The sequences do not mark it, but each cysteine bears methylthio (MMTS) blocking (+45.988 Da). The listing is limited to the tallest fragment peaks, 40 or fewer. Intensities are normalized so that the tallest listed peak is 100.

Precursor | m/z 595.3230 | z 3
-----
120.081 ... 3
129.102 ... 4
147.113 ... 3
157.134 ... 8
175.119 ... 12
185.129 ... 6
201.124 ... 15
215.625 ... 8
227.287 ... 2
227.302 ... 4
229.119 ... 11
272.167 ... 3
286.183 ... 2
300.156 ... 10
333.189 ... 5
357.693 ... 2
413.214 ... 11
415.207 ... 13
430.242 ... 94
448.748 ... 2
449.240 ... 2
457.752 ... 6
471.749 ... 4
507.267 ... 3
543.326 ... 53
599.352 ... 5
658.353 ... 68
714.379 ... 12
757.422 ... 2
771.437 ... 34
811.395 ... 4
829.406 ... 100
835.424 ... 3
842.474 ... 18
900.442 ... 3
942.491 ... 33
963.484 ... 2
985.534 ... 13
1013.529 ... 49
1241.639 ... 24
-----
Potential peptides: {"LRESLDDLALDIPSAR": "99%"}
Molecular formula: C76H130N22O27
Error: -0.2 ppm
Share of listed intensity explained: 94%
Bonds covered: 10 of 15
Order taken from the database: L1-L5, S14-A15
Interpreted peaks:
- 175.12: y1 +R
- 333.19: y3 +SA
- 430.24: y4 +P
- 215.63: y4 2+
- 543.33: y5 +I
- 272.17: y5 2+
- 658.35: y6 +D
- 771.44: y7 +L
- 842.47: y8 +A
- 599.35: b5
- 714.38: b6 +D
- 357.69: b6 2+
- 829.41: b7 +D
- 415.21: b7 2+
- 942.49: b8 +L
- 471.75: b8 2+
- 1013.53: b9 +A
- 507.27: b9 2+
- 1241.64: b11 +LD
- 413.21: y4-NH3
- 811.40: b7-H2O
- 985.53: a9
- 157.13: LA-CO internal
- 185.13: LA internal
- 201.12: SL internal
- 229.12: LD internal
- 300.16: DLA internal

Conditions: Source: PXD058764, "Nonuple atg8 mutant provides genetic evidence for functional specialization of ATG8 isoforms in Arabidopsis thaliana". The biological material was derived from Arabidopsis thaliana. Experimental condition: strain: Col-0; material: seedlings, 7-day-old; extract: streptavidin pull-down of biotinylated proteins, on-bead trypsin digest. Proteolytic enzyme: trypsin. Peptides were fragmented with HCD and the spectra were recorded on Orbitrap Exploris 480.